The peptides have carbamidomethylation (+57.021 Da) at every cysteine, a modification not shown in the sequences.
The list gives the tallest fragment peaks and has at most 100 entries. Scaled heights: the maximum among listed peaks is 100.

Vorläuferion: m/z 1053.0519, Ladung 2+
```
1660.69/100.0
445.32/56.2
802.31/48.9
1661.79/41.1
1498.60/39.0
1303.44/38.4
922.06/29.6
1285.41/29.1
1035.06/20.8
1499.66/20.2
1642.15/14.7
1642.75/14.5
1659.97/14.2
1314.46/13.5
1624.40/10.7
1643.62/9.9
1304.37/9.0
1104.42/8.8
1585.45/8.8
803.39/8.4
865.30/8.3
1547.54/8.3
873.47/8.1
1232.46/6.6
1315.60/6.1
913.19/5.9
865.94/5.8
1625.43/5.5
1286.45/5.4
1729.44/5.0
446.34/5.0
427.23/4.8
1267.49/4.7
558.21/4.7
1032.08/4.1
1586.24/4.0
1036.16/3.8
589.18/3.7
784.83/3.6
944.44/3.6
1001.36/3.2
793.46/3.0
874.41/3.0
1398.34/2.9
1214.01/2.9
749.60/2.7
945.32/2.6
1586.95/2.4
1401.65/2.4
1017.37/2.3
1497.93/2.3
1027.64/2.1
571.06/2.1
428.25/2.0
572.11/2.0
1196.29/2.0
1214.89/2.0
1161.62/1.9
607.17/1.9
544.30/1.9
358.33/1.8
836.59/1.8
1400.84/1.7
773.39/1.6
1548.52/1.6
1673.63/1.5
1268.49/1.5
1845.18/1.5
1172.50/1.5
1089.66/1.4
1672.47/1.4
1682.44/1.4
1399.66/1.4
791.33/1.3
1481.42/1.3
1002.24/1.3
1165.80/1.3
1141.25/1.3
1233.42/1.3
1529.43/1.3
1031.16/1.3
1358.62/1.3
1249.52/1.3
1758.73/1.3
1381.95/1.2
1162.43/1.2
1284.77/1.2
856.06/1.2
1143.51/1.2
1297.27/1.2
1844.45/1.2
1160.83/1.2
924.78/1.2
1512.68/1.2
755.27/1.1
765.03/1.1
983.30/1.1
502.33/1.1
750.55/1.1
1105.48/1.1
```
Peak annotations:
- y4-H2O, 427.23
- y4, 445.32
- y4+i, 446.34
- y5, 558.21
- b6-H2O, 589.18
- y15²⁺, 793.46
- y7, 802.31
- y7+i, 803.39
- y17²⁺, 865.30
- y8, 873.47
- y8+i, 874.41
- y18²⁺, 922.06
- y9, 944.44
- y9+i, 945.32
- b10, 1001.36
- b10+i, 1002.24
- y10, 1104.42
- y10+i, 1105.48
- b12, 1232.46
- b12+i, 1233.42
- b13-H2O, 1285.41
- b13-H2O+i, 1286.45
- b13, 1303.44
- b13+i, 1304.37
- y12, 1314.46
- y12+i, 1315.60
- y13, 1401.65
- y14, 1498.60
- y14+i, 1499.66
- b15, 1547.54
- b15+i, 1548.52
- y15, 1585.45
- b16-H2O, 1642.75
- b16-H2O+i, 1643.62
- b16, 1660.69
- b16+i, 1661.79
Top candidate: VYLGSSPSPLCAAPFIPSNK
Probability: 0.99
Next best: none found
Modified residues: only the fixed ones
Elemental formula: C96H149N23O28S
Monoisotopic mass: 2104.0663 Da
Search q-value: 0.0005
Taxon: Oryza sativa

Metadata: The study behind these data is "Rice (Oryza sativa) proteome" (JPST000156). Species: Oryza sativa. Experimental condition: material: undifferentiated cultured cells; extract: tryptic digest; fraction: IEF fraction 5. Proteins were subjected to digestion with trypsin. Tandem mass spectra were obtained on LTQ Orbitrap. MS2 resolution: low (0.5 m/z tolerance).